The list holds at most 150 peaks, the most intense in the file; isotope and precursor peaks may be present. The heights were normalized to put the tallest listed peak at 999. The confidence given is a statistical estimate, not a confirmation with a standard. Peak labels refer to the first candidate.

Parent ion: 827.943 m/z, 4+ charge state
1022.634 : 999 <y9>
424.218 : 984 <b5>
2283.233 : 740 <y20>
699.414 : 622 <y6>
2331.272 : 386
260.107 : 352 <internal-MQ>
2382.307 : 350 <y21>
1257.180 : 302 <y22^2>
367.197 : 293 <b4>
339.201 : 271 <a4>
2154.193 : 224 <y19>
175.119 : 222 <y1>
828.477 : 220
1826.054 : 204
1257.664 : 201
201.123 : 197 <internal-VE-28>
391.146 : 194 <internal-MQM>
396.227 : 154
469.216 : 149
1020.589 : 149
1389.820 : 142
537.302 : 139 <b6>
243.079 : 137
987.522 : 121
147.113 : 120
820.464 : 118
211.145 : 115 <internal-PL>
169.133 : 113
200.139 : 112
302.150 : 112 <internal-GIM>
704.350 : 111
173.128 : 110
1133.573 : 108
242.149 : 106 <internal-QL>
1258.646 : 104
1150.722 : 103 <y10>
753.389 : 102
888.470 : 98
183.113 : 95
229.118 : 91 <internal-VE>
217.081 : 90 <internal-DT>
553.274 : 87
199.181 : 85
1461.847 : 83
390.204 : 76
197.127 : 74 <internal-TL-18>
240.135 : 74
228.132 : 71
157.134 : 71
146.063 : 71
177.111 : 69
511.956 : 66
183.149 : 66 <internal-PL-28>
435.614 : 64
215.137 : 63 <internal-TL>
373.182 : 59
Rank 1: [Gln->pyro-Glu]-QAALGIMQMVEDTLVEHAHTKPLLPSQLVR
P(correct): 90%
Mods: cyclisation to pyroglutamate on the N-terminus
Theoretical neutral mass: 3307.7421 Da
Explained intensity: 63%
Cleavages seen: 11 of 29
Residues whose order the peaks leave open: Q1-L4, M7-Q8, D12-T20, P22-L24, P25-V29

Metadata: Taxonomy: Cricetulus griseus. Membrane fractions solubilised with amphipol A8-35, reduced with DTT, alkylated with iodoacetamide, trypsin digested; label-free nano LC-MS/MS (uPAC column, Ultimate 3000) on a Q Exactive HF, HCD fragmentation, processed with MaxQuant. Sample details: strain: CHO cells; material: cells; extract: membrane fraction. The digest was prepared with trypsin. Acquisition was done on Q Exactive HF. These are deconvoluted peaks, so an ion of higher charge, the precursor included, can appear at its 1+ m/z.